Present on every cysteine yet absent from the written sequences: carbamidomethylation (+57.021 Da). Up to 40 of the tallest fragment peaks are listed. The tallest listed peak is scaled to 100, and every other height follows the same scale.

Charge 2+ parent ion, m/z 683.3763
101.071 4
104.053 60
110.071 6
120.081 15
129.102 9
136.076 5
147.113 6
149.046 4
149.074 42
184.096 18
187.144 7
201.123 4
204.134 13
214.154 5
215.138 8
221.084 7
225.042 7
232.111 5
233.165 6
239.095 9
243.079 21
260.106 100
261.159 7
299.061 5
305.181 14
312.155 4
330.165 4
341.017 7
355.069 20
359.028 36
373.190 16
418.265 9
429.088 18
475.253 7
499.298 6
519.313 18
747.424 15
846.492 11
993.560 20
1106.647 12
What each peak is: Q immonium = 101.071 | M immonium = 104.053 | F immonium = 120.081 | y1-H2O+ = 129.102 | y1+ = 147.113 | internal TL-CO = 187.144 | y2+ = 204.134 | internal TL = 215.138 | a2+ = 232.111 | internal IF-CO = 233.165 | b2-NH3+ = 243.079 | b2+ = 260.106 | internal IF = 261.159 | y3+ = 305.181 | internal K(succ)T-H2O = 312.155 | internal K(succ)T = 330.165 | b3+ = 373.190 | y4+ = 418.265 | internal FVK(succ) = 475.253 | y5+ = 519.313 | y6+ = 747.424 | y7+ = 846.492 | y8+ = 993.560 | y9+ = 1106.647
Top hit: MQIFVK(succ)TLTGK - firm, 99%
Modified residues: succinylation on K6 | Theoretical neutral mass: 1364.7374 Da | Neutral mass: 1364.738 Da

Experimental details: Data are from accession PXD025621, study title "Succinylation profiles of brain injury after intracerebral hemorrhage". Species sampled: Mus musculus. The sample: strain: C57BL/6; material: brain tissue; treatment: sham (saline injection); time: 3 days after surgery; extract: succinyllysine-enriched peptides. The protein sample was treated with trypsin for digestion. Acquisition details: instrument Q Exactive HF, fragmentation HCD.